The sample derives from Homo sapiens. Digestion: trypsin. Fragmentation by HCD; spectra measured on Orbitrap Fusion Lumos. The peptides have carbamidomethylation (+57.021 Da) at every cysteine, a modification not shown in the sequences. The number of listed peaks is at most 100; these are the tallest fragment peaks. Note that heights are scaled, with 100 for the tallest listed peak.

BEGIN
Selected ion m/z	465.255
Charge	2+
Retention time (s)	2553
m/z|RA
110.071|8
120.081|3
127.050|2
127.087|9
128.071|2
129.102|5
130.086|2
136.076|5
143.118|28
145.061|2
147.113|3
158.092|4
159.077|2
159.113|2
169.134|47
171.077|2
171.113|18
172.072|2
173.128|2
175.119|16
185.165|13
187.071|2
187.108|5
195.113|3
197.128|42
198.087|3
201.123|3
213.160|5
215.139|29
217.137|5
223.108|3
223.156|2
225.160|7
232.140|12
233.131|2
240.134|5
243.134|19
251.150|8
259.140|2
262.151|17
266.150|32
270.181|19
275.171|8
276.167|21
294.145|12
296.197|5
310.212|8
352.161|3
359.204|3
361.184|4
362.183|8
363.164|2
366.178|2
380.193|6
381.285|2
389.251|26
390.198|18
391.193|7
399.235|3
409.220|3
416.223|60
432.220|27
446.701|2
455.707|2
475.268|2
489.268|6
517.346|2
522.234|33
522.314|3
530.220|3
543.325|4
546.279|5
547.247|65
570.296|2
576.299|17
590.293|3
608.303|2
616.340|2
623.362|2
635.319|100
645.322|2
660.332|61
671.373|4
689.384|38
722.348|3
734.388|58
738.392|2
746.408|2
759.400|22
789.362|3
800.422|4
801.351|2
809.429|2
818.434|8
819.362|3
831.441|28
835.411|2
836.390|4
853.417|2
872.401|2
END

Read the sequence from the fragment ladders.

With a charge of 2+, the precursor at m/z 465.255 amounts to 928.495 Da as a neutral molecule.

In the y series, reading runs from the C-terminus and begins at water plus a proton (19.018):
y1 175.119: +156.101 = R
y2 232.140: +57.021 = G
y3 361.184: +129.044 = E
y4 432.220: +71.036 = A
y5 547.247: +115.027 = a mass that would fit D
y6 660.332: +113.085 = L/I
y7 759.400: +99.068 = V
Gap between the last y ion and the whole peptide (MH+): 170.10 = a gap (could be A + V, or G + L/I, in either order)

Starting from a proton (1.007), the b series reads from the N-terminus:
b2 171.113: +170.106 = a gap (could be A + V, or G + L/I, in either order)
b3 270.181: +99.068 = V

That gives (170.106 Da)VL(115.027 Da)AEGR; these steps do not settle the rest. Any L could be I.

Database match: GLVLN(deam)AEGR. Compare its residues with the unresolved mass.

The gap of 170.106 is GL, calculated 170.106.
The gap of 115.027 is N(deam), calculated 115.027.
Calculated mass 928.498 Da; observed 928.495 Da.

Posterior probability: 99%
Peak annotations: y5 = 547.25 | y6 = 660.33 | a2 = 143.12 | y4 = 432.22 | y7 = 759.40 | b3 = 270.18 | b2 = 171.11 | y1 = 175.12 | y2 = 232.14 | y3 = 361.18 | y1-NH3 = 158.09 | y5-NH3 = 530.22